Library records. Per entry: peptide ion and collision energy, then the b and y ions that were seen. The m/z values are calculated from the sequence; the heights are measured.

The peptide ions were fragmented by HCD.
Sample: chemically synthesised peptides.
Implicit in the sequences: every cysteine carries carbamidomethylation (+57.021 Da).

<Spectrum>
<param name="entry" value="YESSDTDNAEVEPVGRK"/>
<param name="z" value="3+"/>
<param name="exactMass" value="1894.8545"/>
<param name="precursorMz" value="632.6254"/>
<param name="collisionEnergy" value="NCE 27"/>
<masses>147.113 278.682 293.113 360.235 380.145 392.737 459.304 492.777 549.799 556.357 582.204 607.312 657.836 685.399 715.350 758.866 784.468 802.382 866.903 912.322 913.510 984.547 1098.590 1112.401 1211.470 1213.617</masses>
<heights>3 2 23 1 3 1 1 1 8 15 1 8 13 9 9 13 5 100 12 1 3 2 3 2 1 2</heights>
<label>"y1" "y5++" "b2" "y3" "b3" "y7++" "y4" "y9++" "y10++" "y5" "b5" "y11++" "y12++" "y6" "y13++" "y14++" "y7" "y15++" "y16++" "b8" "y8" "y9" "y10" "b10" "b11" "y11"</label>
</Spectrum>

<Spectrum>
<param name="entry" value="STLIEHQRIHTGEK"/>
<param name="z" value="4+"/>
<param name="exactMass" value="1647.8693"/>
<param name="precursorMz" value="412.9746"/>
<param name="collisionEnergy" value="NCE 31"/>
<masses>147.113 189.087 217.616 276.155 286.145 302.171 333.177 341.182 360.205 369.200 412.214 420.738 434.225 449.909 483.262 484.767 487.604 521.286 539.804 544.298 553.297 571.283 617.818 658.857 674.360 684.367 730.902 840.469 968.527 1105.586</masses>
<heights>23 25 1 4 1 1 16 1 2 13 10 4 21 38 1 20 30 3 1 9 60 8 100 2 71 4 5 4 5 1</heights>
<label>"y1" "b2" "y4++" "y2" "y5++" "b3" "y3" "b6++" "b9+++" "y9+++" "y10+++" "y7++" "y4" "y11+++" "b8++" "y8++" "y12+++" "y13+++" "b9++" "b5" "y9++" "y5" "y10++" "b11++" "y11++" "y6" "y12++" "y7" "y8" "y9"</label>
</Spectrum>

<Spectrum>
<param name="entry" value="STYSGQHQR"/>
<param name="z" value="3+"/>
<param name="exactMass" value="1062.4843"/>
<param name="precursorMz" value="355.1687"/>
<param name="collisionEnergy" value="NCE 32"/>
<masses>175.119 189.087 220.622 303.178 313.162 356.678 440.236 568.295 625.316 712.349</masses>
<heights>100 14 12 31 18 29 41 8 41 78</heights>
<label>"y1" "b2" "y3++" "y2" "y5++" "y6++" "y3" "y4" "y5" "y6"</label>
</Spectrum>

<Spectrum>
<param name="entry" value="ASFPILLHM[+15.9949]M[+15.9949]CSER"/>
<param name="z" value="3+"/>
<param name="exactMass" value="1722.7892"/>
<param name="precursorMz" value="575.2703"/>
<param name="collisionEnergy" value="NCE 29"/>
<masses>159.076 175.119 304.162 391.194 423.151 491.681 548.223 604.765 661.307 698.260 709.833 710.825 783.367 826.883 845.295 982.354 1095.438 1208.522</masses>
<heights>9 9 1 2 1 13 15 35 29 4 100 41 12 5 7 13 6 2</heights>
<label>"b2" "y1" "y2" "y3" "y6++" "y7++" "y8++" "y9++" "y10++" "y5" "y11++" "b12++" "y12++" "y13++" "y6" "y7" "y8" "y9"</label>
</Spectrum>

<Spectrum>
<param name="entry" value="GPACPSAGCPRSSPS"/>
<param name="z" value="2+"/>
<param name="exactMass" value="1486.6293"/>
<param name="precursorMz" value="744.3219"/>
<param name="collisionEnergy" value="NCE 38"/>
<masses>155.081 203.103 226.119 290.135 377.167 386.149 483.202 533.268 551.751 570.234 630.321 631.766 641.271 790.351 847.373 918.410 1005.442 1102.495 1262.525 1333.562</masses>
<heights>31 7 40 1 1 11 1 1 5 1 13 2 1 3 17 12 16 100 7 7</heights>
<label>"b2" "y2" "b3" "y3" "y4" "b4" "b5" "y5" "y11++" "b6" "y6" "y12++" "b7" "y7" "y8" "y9" "y10" "y11" "y12" "y13"</label>
</Spectrum>

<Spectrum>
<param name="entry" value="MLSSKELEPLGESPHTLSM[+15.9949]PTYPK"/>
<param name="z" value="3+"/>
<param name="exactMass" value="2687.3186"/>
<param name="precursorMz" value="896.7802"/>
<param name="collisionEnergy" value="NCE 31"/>
<masses>147.113 244.166 245.132 303.168 332.164 407.229 547.291 595.797 605.329 644.324 676.333 687.840 780.872 789.417 839.397 868.930 885.940 918.460 950.461 952.481 968.988 1007.004 1042.506 1053.529 1071.525 1128.597 1190.587 1222.604 1223.087 1287.640 1401.693</masses>
<heights>11 100 21 11 12 13 13 5 17 19 15 7 11 16 8 8 43 39 13 9 6 12 10 9 13 7 8 8 15 13 7</heights>
<label>"y1" "y2" "b2" "y5++" "b3" "y3" "b5" "y10++" "y5" "y11++" "b6" "y12++" "y14++" "b7" "y7" "b16++" "y16++" "b8" "y17++" "y8" "b18++" "y18++" "b19++" "y9" "y19++" "b10" "y10" "y22++" "b22++" "y11" "b13"</label>
</Spectrum>

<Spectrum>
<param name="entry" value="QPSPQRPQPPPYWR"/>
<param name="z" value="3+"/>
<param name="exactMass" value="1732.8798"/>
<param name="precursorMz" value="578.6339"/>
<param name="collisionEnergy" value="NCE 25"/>
<masses>175.119 226.119 313.151 347.685 359.687 396.212 408.214 410.203 520.769 524.262 557.294 598.820 621.314 662.849 694.363 711.375 718.367 754.891 780.391 803.418 815.420 1040.531</masses>
<heights>36 28 14 8 9 8 100 8 15 13 23 37 45 24 12 74 63 84 8 9 94 10</heights>
<label>"y1" "b2" "b3" "b6++" "y5++" "b7++" "y6++" "b4" "y8++" "y3" "b10++" "y9++" "y4" "y10++" "b6" "y11++" "y5" "y12++" "b13++" "y13++" "y6" "y8"</label>
</Spectrum>

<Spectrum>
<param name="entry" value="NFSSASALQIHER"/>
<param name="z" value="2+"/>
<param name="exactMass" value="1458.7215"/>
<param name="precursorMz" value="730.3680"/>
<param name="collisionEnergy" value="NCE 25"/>
<masses>175.119 262.119 304.162 349.151 398.227 433.746 436.183 441.220 477.262 507.220 512.780 554.305 556.296 594.252 599.812 665.289 673.347 682.363 778.373 795.447 866.484 906.432 953.516 1019.516 1024.553 1111.585 1156.575 1198.617 1285.617 1345.686</masses>
<heights>13 100 22 21 1 1 4 51 5 8 5 33 16 7 68 7 23 44 7 44 36 5 72 6 36 49 6 80 5 1</heights>
<label>"y1" "b2" "y2" "b3" "y6++" "y7++" "b4" "y3" "y8++" "b5" "y9++" "y4" "y10++" "b6" "y11++" "b7" "y12++" "y5" "b8" "y6" "y7" "b9" "y8" "b10" "y9" "y10" "b11" "y11" "b12" "y12"</label>
</Spectrum>

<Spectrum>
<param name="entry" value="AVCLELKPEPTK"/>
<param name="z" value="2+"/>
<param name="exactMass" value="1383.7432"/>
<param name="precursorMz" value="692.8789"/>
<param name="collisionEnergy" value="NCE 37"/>
<masses>147.113 171.113 248.160 331.143 345.213 444.228 456.255 471.269 474.256 527.811 571.309 573.270 607.826 657.360 686.354 699.404 812.488 941.530 1040.544 1054.614 1214.645</masses>
<heights>20 22 12 50 93 6 9 2 6 3 100 9 13 2 3 27 25 37 2 24 17</heights>
<label>"y1" "b2" "y2" "b3" "y3" "b4" "b8++" "y8++" "y4" "y9++" "y5" "b5" "y10++" "y11++" "b6" "y6" "y7" "y8" "b9" "y9" "y10"</label>
</Spectrum>

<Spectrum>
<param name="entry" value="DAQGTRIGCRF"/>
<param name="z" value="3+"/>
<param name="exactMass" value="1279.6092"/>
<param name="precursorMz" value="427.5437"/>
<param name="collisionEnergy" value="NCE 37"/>
<masses>166.086 187.071 322.187 404.716 455.240 482.218 483.751 547.780 583.298 652.324</masses>
<heights>48 32 5 5 9 7 100 58 7 32</heights>
<label>"y1" "b2" "y2" "y6++" "y7++" "y3" "y8++" "y9++" "y10++" "y5"</label>
</Spectrum>

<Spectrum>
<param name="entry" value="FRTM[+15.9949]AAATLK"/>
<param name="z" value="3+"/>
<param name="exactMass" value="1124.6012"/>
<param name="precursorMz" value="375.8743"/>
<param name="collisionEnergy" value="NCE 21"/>
<masses>147.113 152.592 181.126 203.116 216.644 252.163 260.197 276.634 287.682 304.177 312.152 347.671 361.199 361.245 383.189 405.224 411.723 432.282 433.713 489.774 503.319 552.260 574.356 623.297 694.334 721.391 765.371 866.419</masses>
<heights>17 1 1 2 3 4 15 39 2 14 37 16 5 23 2 14 13 100 2 26 41 24 30 44 5 1 2 2</heights>
<label>"y1" "b2++" "y3++" "b3++" "y4++" "y5++" "y2" "b4++" "y6++" "b2" "b5++" "b6++" "y7++" "y3" "b7++" "b3" "y8++" "y4" "b8++" "y9++" "y5" "b4" "y6" "b5" "b6" "y7" "b7" "b8"</label>
</Spectrum>

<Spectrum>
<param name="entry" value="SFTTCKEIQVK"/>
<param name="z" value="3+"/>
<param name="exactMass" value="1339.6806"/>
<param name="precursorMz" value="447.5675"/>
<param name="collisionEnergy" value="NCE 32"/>
<masses>147.113 235.108 244.166 246.181 374.240 452.750 487.324 503.273 553.797 616.366 744.461 904.492</masses>
<heights>100 21 7 30 11 23 19 24 41 21 20 20</heights>
<label>"y1" "b2" "y4++" "y2" "y3" "y7++" "y4" "y8++" "y9++" "y5" "y6" "y7"</label>
</Spectrum>

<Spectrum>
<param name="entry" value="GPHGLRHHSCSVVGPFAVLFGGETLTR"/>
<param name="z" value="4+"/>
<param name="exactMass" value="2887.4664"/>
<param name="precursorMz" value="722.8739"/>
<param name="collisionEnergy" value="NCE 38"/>
<masses>155.081 175.085 175.119 276.167 389.251 490.298 494.577 570.267 613.783 618.347 619.341 663.318 676.362 712.852 733.384 741.363 755.406 789.889 863.423 880.452 892.465 898.942 948.476 979.497 993.536 1325.628</masses>
<heights>18 5 58 7 5 19 10 10 26 5 10 42 27 39 96 100 10 7 38 75 8 30 12 5 23 5</heights>
<label>"b2" "b4++" "y1" "y2" "y3" "y4" "b14+++" "b10++" "b11++" "b6" "y5" "b12++" "y6" "b13++" "y7" "b14++" "b7" "b15++" "b16++" "y8" "b8" "b17++" "b18++" "b9" "y9" "b12"</label>
</Spectrum>

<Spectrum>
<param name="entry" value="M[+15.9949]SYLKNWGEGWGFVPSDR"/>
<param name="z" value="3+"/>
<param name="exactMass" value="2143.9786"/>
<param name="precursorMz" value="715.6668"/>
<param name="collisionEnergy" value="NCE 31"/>
<masses>175.119 235.075 237.619 290.146 377.178 377.184 398.138 474.231 482.238 511.222 573.299 713.316 720.367 753.360 777.389 874.431 939.439 963.468 1020.490 1149.532 1182.525 1206.554</masses>
<heights>23 6 13 1 5 5 7 100 1 1 30 8 28 2 79 4 2 7 10 2 4 1</heights>
<label>"y1" "b2" "y4++" "y2" "y3" "b6++" "b3" "y4" "y8++" "b4" "y5" "b12++" "y6" "b6" "y7" "y15++" "b7" "y8" "y9" "y10" "b10" "y11"</label>
</Spectrum>